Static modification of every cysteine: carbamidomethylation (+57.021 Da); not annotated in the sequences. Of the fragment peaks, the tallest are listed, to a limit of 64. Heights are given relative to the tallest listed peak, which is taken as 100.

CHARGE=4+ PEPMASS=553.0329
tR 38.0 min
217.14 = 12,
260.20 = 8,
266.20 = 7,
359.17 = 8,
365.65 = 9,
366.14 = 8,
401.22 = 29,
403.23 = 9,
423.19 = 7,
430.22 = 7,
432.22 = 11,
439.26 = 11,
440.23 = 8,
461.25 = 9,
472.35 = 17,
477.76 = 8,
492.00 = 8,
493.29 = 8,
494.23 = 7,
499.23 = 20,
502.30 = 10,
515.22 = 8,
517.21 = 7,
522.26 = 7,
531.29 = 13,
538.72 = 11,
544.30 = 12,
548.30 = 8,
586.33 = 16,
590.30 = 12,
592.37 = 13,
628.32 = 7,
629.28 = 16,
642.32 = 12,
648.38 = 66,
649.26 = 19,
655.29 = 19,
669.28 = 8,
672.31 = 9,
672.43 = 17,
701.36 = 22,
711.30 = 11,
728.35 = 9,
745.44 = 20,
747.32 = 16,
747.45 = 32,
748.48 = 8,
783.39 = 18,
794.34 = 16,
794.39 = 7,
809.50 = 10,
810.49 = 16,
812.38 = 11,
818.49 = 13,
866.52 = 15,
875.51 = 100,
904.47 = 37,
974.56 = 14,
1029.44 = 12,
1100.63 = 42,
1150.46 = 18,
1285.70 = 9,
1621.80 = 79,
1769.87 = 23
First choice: MLPVFGYDDAPHGHAEVILK, confident, 99%
Mods: none
Calculated mass: 2208.1038 Da
Protein: Acyl-CoA dehydrogenase (CCNA_00726, A0A0H3C5E8)
Residues: 226-245
Matched peaks: [(260.20, "y2"), (472.35, "y4"), (672.43, "y6"), (809.50, "y7"), (866.52, "y8"), (502.30, "y9(2+)"), (1100.63, "y10"), (586.33, "y11(2+)"), (701.36, "y13(2+)"), (522.26, "y14(3+)"), (1621.80, "y15"), (590.30, "y16(3+)"), (672.31, "b12(2+)"), (493.29, "y9-H2O(2+)"), (217.14, "a2"), (401.22, "PVFG internal")]

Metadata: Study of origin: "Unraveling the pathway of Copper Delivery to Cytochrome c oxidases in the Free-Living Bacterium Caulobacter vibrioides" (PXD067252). Species: Caulobacter vibrioides NA1000. Experimental condition: strain: NA1000; material: whole cells. The protein sample was treated with trypsin for digestion. Measured on timsTOF Pro.